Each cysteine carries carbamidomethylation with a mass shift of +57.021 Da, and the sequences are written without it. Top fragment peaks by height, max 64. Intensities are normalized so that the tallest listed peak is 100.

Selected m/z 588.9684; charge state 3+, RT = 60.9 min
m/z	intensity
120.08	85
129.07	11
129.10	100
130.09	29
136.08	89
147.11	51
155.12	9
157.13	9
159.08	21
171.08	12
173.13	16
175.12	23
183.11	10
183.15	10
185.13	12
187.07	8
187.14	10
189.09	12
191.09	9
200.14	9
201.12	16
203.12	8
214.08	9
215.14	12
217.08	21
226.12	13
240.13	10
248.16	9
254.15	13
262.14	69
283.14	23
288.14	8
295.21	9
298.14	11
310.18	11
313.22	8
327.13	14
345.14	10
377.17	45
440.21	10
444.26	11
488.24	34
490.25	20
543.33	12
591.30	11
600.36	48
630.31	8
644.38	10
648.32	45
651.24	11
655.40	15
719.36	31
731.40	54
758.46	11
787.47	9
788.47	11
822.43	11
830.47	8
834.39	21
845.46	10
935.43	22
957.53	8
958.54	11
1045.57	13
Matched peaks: 147.11 -> y(1), 262.14 -> y(2), 377.17 -> y(3), 189.09 -> y(3)++, 490.25 -> y(4), 591.30 -> y(5), 648.32 -> y(6), 719.36 -> y(7), 834.39 -> y(8), 935.43 -> y(9), 200.14 -> b(2), 313.22 -> b(3), 444.26 -> b(4), 543.33 -> b(5), 600.36 -> b(6), 731.40 -> b(7), 830.47 -> b(8), 129.10 -> y(1)-H2O, 130.09 -> y(1)-NH3, 630.31 -> y(6)-H2O, 183.11 -> b(2)-NH3, 295.21 -> b(3)-H2O, 129.07 -> int(AG), 157.13 -> int(AL-CO), 159.08 -> int(GT), 173.13 -> int(VT-CO), 185.13 -> int(AL), 187.07 -> int(DA), 187.14 -> int(TI-CO), 201.12 -> int(VT), 215.14 -> int(TI), 217.08 -> int(TD), 288.14 -> int(MVG), 345.14 -> int(TDAG)
Top candidate: KALMVGMVTDAGTIDDK - 0.99
Modified residues: none
Error: +2.0 ppm
Bonds covered: 15 of 16
Species: Treponema denticola
Neutral mass: 1763.883 Da
Stretches of unproven order: K1-A2

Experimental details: Origin (species): Treponema denticola ATCC 35405. Protein digestion was performed with trypsin. Recorded with HCD fragmentation (instrument: Q Exactive).